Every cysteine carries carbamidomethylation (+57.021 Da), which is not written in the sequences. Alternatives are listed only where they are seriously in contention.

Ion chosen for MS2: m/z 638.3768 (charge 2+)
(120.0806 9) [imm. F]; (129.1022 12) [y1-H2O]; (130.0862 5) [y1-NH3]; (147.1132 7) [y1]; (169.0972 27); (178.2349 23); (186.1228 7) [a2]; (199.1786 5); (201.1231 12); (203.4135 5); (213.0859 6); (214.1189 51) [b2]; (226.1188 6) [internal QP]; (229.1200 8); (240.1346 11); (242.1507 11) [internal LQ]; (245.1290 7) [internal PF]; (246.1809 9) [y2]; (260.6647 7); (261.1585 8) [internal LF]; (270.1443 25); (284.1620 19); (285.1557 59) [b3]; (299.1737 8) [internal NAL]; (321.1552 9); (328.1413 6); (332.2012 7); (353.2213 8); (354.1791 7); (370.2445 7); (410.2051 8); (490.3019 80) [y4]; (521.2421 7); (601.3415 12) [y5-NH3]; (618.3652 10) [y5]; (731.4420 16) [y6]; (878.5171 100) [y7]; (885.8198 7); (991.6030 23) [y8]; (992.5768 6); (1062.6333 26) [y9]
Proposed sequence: VNALFLQPFVK (99%)
Modifications: none
Chemical formula: C63H98N14O14
Theoretical neutral mass: 1274.7387 Da
Mass error: +0.3 ppm
Matched intensity: 68%
Source protein: Uncharacterized protein LOC113502904 (LOC113502904, A0A7E5WID5)
Position in protein: 60-70
Order taken from the database: V1-N2, P8-F9

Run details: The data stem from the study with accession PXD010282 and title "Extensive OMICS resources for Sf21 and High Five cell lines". Species in the dataset: Spodoptera frugiperda and Trichoplusia ni. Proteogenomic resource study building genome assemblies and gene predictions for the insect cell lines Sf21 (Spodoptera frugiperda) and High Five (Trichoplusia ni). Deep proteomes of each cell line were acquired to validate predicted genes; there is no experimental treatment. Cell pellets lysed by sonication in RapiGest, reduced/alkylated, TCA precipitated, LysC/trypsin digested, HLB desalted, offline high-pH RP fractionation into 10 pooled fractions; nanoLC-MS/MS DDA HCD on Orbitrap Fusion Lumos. Sample details: strain: High Five; material: cells; extract: tryptic peptides, high pH reversed-phase prefractionated; method: MaxQuant Andromeda peak list, HCD FTMS. Protein digestion was performed with trypsin. The software merged each recognised isotope cluster into one peak at charge 1.